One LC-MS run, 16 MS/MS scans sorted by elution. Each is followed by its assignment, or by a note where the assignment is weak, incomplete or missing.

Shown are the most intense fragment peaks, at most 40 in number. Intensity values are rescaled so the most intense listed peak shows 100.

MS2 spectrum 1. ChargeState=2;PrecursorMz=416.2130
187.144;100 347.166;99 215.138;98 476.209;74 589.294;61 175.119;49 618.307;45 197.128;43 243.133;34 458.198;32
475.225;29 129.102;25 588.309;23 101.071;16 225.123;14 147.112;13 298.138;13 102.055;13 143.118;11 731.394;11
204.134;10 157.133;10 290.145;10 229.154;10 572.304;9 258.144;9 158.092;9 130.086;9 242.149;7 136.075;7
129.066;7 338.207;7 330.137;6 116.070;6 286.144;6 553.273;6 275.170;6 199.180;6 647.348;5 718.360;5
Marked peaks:
175.119	y1
290.145	y2
347.166	y3
476.209	y4
589.294	y5
243.133	b2
158.092	y1-NH3
330.137	y3-NH3
458.198	y4-H2O
286.144	y5-H2O++
225.123	b2-H2O
338.207	b3-H2O
102.055	a1
215.138	a2
Best hit: ELLQ[Deamidated]GDR, secure
PTMs: deamidation on Q4 | Error: -2.3 ppm

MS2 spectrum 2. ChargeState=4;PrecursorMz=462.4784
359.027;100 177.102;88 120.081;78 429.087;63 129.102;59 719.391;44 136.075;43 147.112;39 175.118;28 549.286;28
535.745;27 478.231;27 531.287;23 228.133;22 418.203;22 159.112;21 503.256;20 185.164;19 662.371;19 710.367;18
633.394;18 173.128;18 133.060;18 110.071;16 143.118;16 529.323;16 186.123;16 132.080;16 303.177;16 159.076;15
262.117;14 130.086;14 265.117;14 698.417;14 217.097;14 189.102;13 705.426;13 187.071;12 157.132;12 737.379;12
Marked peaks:
175.118	y1
418.203	y4
531.287	y5
478.231	y9++
535.745	y10++
110.071	imm. H
120.081	imm. F
Best hit: AKETFSIDGE[Methyl]SHLAGDR, outside chance

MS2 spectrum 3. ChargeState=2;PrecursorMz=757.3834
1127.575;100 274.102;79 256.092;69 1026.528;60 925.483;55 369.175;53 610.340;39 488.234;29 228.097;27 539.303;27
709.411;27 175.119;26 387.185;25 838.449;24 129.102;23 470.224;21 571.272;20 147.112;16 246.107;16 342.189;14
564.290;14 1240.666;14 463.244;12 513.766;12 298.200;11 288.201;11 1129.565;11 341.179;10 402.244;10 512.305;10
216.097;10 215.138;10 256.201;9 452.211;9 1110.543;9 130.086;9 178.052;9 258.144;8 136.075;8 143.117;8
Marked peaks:
175.119	y1
288.201	y2
402.244	y3
539.303	y4
610.340	y5
709.411	y6
838.449	y7
925.483	y8
463.244	y8++
1026.528	y9
513.766	y9++
1127.575	y10
564.290	y10++
1240.666	y11
274.102	b3
387.185	b4
488.234	b5
1110.543	y10-NH3
256.092	b3-H2O
369.175	b4-H2O
470.224	b5-H2O
571.272	b6-H2O
246.107	a3
215.138	int(TI)
Best hit: [Formyl]-SGTITTSEVAHNIR, probable
PTMs: formylation on the N-terminus | Error: -0.7 ppm

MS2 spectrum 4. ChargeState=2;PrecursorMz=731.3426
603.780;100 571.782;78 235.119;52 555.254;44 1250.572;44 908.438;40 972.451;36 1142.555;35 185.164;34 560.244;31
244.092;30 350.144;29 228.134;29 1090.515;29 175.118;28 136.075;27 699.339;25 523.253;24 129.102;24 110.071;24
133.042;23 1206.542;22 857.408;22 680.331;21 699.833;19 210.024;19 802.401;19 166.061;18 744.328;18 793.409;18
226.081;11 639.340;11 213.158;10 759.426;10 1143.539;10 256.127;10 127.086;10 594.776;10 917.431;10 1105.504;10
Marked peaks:
175.118	y1
744.328	y6
857.408	y7
972.451	y8
555.254	y9++
1206.542	y10
603.780	y10++
256.127	b3
908.438	y8-CH4SO
523.253	y9-CH4SO++
1142.555	y10-CH4SO
571.782	y10-CH4SO++
594.776	y10-H2O++
680.331	y12-NH3++
228.134	a3
699.339	precursor-CH4SO++
350.144	int(PHD)
110.071	imm. H
136.075	imm. Y
Best hit: [Formyl]-GGIPHDLYGM[Oxidation]TTR, favoured

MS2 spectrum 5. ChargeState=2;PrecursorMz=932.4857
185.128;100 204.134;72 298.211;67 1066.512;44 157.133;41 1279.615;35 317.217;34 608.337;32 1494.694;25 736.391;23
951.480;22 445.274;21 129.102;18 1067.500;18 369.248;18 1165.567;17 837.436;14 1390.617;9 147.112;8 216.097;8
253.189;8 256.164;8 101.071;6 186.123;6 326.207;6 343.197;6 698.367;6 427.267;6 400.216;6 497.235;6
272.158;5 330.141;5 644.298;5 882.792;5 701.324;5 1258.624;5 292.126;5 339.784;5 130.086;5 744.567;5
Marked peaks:
147.112	y1
204.134	y2
317.217	y3
445.274	y4
608.337	y5
736.391	y6
837.436	y7
951.480	y8
1066.512	y9
1165.567	y10
1279.615	y11
1494.694	y13
185.128	b2
298.211	b3
369.248	b4
698.367	b7
129.102	y1-H2O
130.086	y1-NH3
186.123	y2-H2O
427.267	y4-H2O
157.133	a2
216.097	int(SQ)
272.158	int(LAS)
292.126	int(QY)
330.141	int(SQN)
400.216	int(LASQ)
101.071	imm. Q
Best hit: AILASQNVDNTQYQIGK at M+1, secure
PTMs: none

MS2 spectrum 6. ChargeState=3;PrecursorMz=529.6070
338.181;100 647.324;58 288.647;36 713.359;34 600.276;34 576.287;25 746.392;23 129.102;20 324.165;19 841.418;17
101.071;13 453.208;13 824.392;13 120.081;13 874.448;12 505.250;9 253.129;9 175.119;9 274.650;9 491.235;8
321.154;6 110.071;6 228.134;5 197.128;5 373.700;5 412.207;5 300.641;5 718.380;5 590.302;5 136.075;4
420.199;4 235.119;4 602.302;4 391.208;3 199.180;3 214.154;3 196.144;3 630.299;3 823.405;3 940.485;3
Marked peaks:
175.119	y1
338.181	y2
453.208	y3
600.276	y4
300.641	y4++
713.359	y5
841.418	y6
940.485	y7
197.128	b2
391.208	b3
505.250	b4
253.129	b4++
576.287	b5
288.647	b5++
647.324	b6
324.165	b6++
746.392	b7
373.700	b7++
874.448	b8
321.154	y2-NH3
823.405	y6-H2O
824.392	y6-NH3
412.207	y6-H2O++
630.299	b6-NH3
228.134	int(VQ)
101.071	imm. Q
110.071	imm. H
120.081	imm. F
136.075	imm. Y
Best hit: VPH[Carbamidomethyl]NAAVQIFDYR, uncertain or [Carbamidomethyl]-VPHNAAVQIFDYR, outside chance
The site of the modification is ambiguous.

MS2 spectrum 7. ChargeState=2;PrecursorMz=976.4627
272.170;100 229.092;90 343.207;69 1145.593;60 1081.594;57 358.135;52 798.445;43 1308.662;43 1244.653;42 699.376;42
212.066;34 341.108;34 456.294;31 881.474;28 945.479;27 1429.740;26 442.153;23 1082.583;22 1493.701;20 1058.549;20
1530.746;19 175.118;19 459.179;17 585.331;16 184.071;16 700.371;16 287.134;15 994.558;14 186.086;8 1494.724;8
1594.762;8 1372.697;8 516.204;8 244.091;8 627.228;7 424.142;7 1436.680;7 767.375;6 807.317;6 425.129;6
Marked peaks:
175.118	y1
272.170	y2
343.207	y3
456.294	y4
585.331	y5
699.376	y6
798.445	y7
945.479	y8
1058.549	y9
1145.593	y10
1308.662	y11
1594.762	y14
229.092	b2
358.135	b3
459.179	b4
516.204	b5
807.317	b7
881.474	y8-CH4SO
994.558	y9-CH4SO
1081.594	y10-CH4SO
1244.653	y11-CH4SO
1429.740	y13-CH4SO
212.066	b2-NH3
341.108	b3-NH3
442.153	b4-NH3
627.228	b6-NH3
186.086	int(GQ)
244.091	int(NE)
287.134	int(TGQ)
Best hit: NNETGQYSLM[Oxidation]VNELAPR, secure
PTMs: oxidation on M10 | Error: +0.2 ppm

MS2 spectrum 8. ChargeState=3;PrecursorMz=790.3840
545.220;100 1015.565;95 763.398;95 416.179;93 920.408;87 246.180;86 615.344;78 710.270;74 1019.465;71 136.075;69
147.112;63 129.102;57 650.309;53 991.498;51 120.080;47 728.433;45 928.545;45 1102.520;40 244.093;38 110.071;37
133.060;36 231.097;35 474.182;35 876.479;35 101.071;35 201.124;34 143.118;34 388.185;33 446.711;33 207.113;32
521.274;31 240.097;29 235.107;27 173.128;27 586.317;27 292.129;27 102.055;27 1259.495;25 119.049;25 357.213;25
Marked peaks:
147.112	y1
521.274	y4
650.309	y5
763.398	y6
876.479	y7
991.498	y8
710.270	b6
920.408	b8
1019.465	b9
129.102	y1-H2O
357.213	y3-NH3
586.317	y5-CH4SO
1102.520	b10-H2O
474.182	int(TEQD)
101.071	imm. Q
102.055	imm. E
110.071	imm. H
Best hit: DDVQHDPLVTEQDILEM[Oxidation]NLK at M+1, probable
PTMs: oxidation on M17

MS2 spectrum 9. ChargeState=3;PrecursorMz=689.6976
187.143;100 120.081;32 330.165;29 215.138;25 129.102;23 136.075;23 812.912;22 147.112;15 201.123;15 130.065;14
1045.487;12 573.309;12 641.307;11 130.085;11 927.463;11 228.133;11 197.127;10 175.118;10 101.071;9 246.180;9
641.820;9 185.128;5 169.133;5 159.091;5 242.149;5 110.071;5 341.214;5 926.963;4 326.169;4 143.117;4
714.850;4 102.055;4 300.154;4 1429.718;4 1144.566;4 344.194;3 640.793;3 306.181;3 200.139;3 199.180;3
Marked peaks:
147.112	y1
246.180	y2
1045.487	y10
1144.566	y11
641.307	y12++
714.850	y13++
812.912	y15++
926.963	y17++
215.138	b2
330.165	b3
129.102	y1-H2O
130.085	y1-NH3
197.127	b2-H2O
187.143	a2
300.154	int(VEA)
326.169	int(DIP)
344.194	int(PVF)
102.055	imm. E
110.071	imm. H
120.081	imm. F
Best hit: TIDIPVFHVN[Deamidated]GDNVEAVVK, favoured or TIDIPVFHVNGDN[Deamidated]VEAVVK, outside chance
The site of the modification is ambiguous.

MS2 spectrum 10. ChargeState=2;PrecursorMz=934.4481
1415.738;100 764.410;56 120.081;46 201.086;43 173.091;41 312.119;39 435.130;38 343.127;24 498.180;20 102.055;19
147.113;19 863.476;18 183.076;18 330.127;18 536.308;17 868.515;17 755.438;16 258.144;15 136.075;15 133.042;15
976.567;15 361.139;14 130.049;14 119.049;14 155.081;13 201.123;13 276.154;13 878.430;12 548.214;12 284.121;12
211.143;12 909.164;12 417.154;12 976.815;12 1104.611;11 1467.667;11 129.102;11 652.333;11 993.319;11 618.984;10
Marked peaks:
147.113	y1
276.154	y2
536.308	y4
764.410	y6
863.476	y7
976.567	y8
1104.611	y9
201.086	b2
330.127	b3
129.102	y1-H2O
258.144	y2-H2O
183.076	b2-H2O
312.119	b3-H2O
498.180	b5-H2O
102.055	a1
173.091	a2
120.081	imm. F
133.042	imm. C(cam)
Best hit: EAEADC[Carbamidomethyl]SQLVLDFLEK at M+1, secure
PTMs: carbamidomethylation on C6

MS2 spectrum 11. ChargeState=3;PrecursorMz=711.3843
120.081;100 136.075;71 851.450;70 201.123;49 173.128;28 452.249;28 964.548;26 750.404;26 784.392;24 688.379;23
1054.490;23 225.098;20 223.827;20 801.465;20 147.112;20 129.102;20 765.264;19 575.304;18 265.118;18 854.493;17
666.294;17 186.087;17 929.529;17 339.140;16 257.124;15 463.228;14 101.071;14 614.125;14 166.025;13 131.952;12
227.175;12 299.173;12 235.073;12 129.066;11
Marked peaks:
147.112	y1
452.249	y4
750.404	y7
964.548	y9
225.098	b2
339.140	b3
463.228	b9++
129.102	y1-H2O
666.294	b6-H2O
129.066	int(AG)
186.087	int(GQ)
227.175	int(LI)
257.124	int(AGQ)
101.071	imm. Q
120.081	imm. F
Best hit: SHNPFTLAGQLITANLFTGK at M+2, probable
PTMs: none

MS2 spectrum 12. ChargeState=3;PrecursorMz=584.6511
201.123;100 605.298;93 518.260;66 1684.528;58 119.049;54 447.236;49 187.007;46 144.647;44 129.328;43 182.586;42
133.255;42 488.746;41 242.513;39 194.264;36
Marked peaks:
447.236	y5
605.298	y7
518.260	b5
201.123	a2
Best hit: DLAFATLSTIISAGGGTR at M+1, uncertain

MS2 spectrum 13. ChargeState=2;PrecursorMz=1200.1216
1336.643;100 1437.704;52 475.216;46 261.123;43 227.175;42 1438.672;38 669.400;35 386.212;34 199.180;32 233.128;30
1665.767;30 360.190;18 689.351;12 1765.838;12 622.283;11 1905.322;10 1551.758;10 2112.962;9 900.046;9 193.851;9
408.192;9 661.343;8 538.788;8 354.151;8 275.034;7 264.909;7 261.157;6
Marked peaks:
386.212	y3
669.400	y6
1336.643	y11
1437.704	y12
227.175	b2
199.180	a2
233.128	int(PY-CO)
261.123	int(PY)
261.157	int(IF)
360.190	int(PYV)
408.192	int(FPY)
475.216	int(PYVD)
689.351	int(PYVDIT)
Best hit: LIFPYVDITPEYYDLGLPNR at M+1, probable
PTMs: none

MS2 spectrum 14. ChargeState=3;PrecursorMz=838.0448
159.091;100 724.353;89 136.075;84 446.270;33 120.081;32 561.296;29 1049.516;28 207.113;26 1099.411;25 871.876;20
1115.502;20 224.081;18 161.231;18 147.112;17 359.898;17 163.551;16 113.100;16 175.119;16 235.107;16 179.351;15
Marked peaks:
175.119	y1
446.270	y4
561.296	y5
724.353	y6
235.107	b2
1099.411	b10
1049.516	y9-CH4SO
207.113	a2
136.075	imm. Y
159.091	imm. W
Best hit: YAYGNAETNDLWEM[Oxidation]LYDSIAR at M+1, probable
PTMs: oxidation on M14

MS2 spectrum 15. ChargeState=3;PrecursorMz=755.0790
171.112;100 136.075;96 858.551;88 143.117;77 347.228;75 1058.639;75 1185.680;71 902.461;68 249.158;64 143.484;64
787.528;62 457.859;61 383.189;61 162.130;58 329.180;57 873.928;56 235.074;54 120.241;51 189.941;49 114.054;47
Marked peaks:
347.228	y3
787.528	y7
1058.639	y10
171.112	b2
383.189	b4-H2O
143.117	a2
235.074	int(SM[Oxidation])
Best hit: GLETLASM[Oxidation]LSGQAEALTLLSLK at M+1, uncertain

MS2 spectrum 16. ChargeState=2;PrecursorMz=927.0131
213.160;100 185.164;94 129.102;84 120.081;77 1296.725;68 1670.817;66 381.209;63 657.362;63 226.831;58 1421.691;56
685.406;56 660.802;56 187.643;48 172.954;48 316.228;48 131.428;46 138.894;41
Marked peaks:
381.209	y3
657.362	y5
1296.725	y11
213.160	b2
129.102	y1-H2O
185.164	a2
120.081	imm. F
Best hit: VINTQDIANIILYFSK at M+1, favoured

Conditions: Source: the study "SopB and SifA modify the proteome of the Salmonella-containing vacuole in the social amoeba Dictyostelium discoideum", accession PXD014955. Species listed for the study: Dictyostelium discoideum and Salmonella enterica subsp. enterica serovar Typhimurium str. 14028S. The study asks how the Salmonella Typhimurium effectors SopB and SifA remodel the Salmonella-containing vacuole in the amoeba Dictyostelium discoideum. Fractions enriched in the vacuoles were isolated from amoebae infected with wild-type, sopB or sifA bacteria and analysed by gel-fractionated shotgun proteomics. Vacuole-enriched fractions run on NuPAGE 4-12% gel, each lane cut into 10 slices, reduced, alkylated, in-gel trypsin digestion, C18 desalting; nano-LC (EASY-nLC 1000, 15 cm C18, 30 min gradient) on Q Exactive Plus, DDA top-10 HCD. Sample conditions: fraction: gel slice 3. Enzymatic digestion was performed using trypsin. Note that fragmentation was by HCD.